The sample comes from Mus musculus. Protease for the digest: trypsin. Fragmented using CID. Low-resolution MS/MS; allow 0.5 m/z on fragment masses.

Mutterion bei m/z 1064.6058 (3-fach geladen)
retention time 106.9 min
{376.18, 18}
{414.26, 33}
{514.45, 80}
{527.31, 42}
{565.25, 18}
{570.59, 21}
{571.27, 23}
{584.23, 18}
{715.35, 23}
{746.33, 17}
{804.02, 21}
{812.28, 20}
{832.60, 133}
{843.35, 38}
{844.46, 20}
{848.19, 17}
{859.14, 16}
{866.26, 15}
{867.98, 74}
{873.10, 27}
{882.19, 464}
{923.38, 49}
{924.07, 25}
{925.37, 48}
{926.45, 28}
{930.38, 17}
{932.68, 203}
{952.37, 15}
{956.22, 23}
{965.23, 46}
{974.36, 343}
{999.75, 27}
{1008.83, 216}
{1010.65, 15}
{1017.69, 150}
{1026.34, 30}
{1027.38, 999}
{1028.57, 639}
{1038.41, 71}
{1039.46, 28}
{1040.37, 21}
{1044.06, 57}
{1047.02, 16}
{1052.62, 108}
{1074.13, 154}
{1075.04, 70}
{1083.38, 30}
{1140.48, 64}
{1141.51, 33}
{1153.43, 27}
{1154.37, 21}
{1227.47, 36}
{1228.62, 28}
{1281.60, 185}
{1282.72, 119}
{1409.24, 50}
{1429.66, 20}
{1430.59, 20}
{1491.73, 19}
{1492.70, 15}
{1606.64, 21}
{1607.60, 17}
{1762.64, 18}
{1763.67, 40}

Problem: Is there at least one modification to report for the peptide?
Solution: Yes, modified as follows: a TMT 6/10/11-plex tag on the N-terminus and a TMT 6/10/11-plex tag on K26.

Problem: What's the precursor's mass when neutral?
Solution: 3190.796 Da, the result of (m/z minus 1.00728) times 3.

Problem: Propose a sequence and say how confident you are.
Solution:
#1 [TMT6plex]-AILGPMLLDQPLDGVTTSLPSPEQLK[TMT6plex], very strong, 99%

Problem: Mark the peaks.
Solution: b2 at 414.26; b3 at 527.31; y8++ at 570.59; b4 at 584.23; y11++ at 715.35; y4 at 746.33; b13++ at 804.02; b6 at 812.28; b14++ at 832.60; y5 at 843.35; y5 isotope at 844.46; b15++ at 882.19; b16-H2O++ at 923.38; b7 at 925.37; b7 isotope at 926.45; y6 at 930.38; b16++ at 932.68; b17-H2O++ at 974.36; b18-H2O++ at 1017.69; b18++ at 1026.34; y7 at 1027.38; y7 isotope at 1028.57; b8 at 1038.41; b8 isotope at 1039.46; b19-H2O++ at 1074.13; y8 at 1140.48; y8 isotope at 1141.51; b9 at 1153.43; b9 isotope at 1154.37; y9 at 1227.47; y9 isotope at 1228.62; b10 at 1281.60; b10 isotope at 1282.72; y11 at 1429.66; y11 isotope at 1430.59; b12 at 1491.73; b12 isotope at 1492.70; b13 at 1606.64; b13 isotope at 1607.60

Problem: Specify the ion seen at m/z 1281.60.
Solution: Ion b10 is the peak at m/z 1281.60: the first 10 residues (AILGPMLLDQ), charge 1+.

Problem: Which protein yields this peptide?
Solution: 1-phosphatidylinositol 4,5-bisphosphate phosphodiesterase delta-1 (Plcd1, Q8R3B1), residues 407 to 432.